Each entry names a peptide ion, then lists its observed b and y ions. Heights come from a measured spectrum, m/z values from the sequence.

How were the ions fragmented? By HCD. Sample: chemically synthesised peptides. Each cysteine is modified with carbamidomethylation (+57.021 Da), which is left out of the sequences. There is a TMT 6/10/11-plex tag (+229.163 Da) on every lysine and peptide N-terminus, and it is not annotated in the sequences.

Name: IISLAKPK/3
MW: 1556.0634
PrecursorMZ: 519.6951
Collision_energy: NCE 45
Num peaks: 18
343.254 45 b1
376.276 20 y1
415.797 3 y3 2+
451.315 5 y4 2+
456.338 20 b2
473.328 100 y2
507.857 5 y5 2+
542.878 7 b6 2+
543.370 31 b3
551.373 10 y6 2+
607.915 10 y7 2+
656.454 18 b4
727.492 18 b5
830.586 3 y3
901.624 6 y4
1014.708 2 y5
1101.740 4 y6
1214.824 1 y7

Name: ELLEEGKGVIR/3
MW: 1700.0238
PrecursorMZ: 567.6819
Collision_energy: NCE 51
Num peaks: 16
175.119 80 y1
288.203 7 y2
359.213 100 b1
387.271 5 y3
429.790 3 y6 2+
444.293 32 y4
472.297 80 b2
585.381 29 b3
615.374 5 y9 2+
629.376 6 b7 2+
657.887 4 b8 2+
714.424 24 b4
843.466 12 b5
858.572 3 y6
900.488 5 b6
1116.657 3 y8

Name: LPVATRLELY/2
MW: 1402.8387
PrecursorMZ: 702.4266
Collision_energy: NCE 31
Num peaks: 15
182.081 2 y1
295.165 3 y2
343.254 69 b1
434.284 5 b6 2+
490.826 1 b7 2+
531.303 2 y9 2+
539.375 4 b3
555.348 21 b8 2+
610.413 5 b4
611.890 12 b9 2+
711.460 2 b5
794.441 1 y6
865.478 4 y7
964.546 3 y8
1061.599 100 y9

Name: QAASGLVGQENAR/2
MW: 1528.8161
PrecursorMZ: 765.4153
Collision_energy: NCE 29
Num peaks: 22
175.119 21 y1
246.156 6 y2
358.229 85 b1
360.199 46 y3
429.266 53 b2
489.242 6 y4
500.303 53 b3
587.335 29 b4
644.357 9 b5
674.322 48 y6
757.441 82 b6
773.390 32 y7
856.509 63 b7
913.530 20 b8
943.496 34 y9
1030.528 59 y10
1041.589 17 b9
1101.565 41 y11
1170.632 33 b10
1172.602 100 y12
1284.675 10 b11
1355.712 20 b12

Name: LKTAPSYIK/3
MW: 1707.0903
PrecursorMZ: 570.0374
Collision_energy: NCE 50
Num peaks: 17
343.254 64 b1
350.760 32 b2 2+
376.276 100 y1
401.284 37 b3 2+
436.802 36 b4 2+
485.328 3 b5 2+
489.360 40 y2
528.845 14 b6 2+
652.423 18 y3
700.512 28 b2
739.455 20 y4
801.560 17 b3
836.508 32 y5
872.597 13 b4
907.545 5 y6
1008.593 3 y7
1056.682 4 b6

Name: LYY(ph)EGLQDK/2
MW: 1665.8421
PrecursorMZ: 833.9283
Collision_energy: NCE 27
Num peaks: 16
343.254 40 b1
376.276 100 y1
491.303 17 y2
506.318 15 b2
619.361 13 y3
732.445 5 y4
749.347 9 b3
789.467 22 y5
878.390 17 b4
918.509 6 y6
935.411 4 b5
1048.495 8 b6
1161.539 7 y7
1176.554 5 b7
1291.581 32 b8
1324.602 15 y8

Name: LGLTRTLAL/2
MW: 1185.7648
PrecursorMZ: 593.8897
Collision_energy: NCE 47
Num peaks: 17
132.102 28 y1
203.139 26 y2
316.223 1 y3
343.254 48 b1
385.758 28 b5 2+
400.276 80 b2
436.282 10 b6 2+
492.824 5 b7 2+
513.360 100 b3
528.342 6 b8 2+
573.372 10 y5
614.407 43 b4
674.420 6 y6
787.504 3 y7
844.525 27 y8
871.556 5 b6
984.640 3 b7

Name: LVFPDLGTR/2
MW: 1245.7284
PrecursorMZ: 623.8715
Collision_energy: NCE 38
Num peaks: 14
175.119 16 y1
276.167 1 y2
333.188 3 y3
343.254 35 b1
442.323 33 b2
446.272 100 y4
561.299 1 y5
589.391 25 b3
658.352 8 y6
801.471 36 b5
805.420 8 y7
904.489 12 y8
914.555 3 b6
971.576 3 b7

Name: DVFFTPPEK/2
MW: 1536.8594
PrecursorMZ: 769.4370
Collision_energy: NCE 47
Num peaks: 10
345.197 100 b1
376.276 22 y1
444.266 44 b2
505.318 6 y2
591.334 33 b3
602.371 25 y3
699.424 22 y4
738.402 8 b4
800.472 1 y5
839.450 2 b5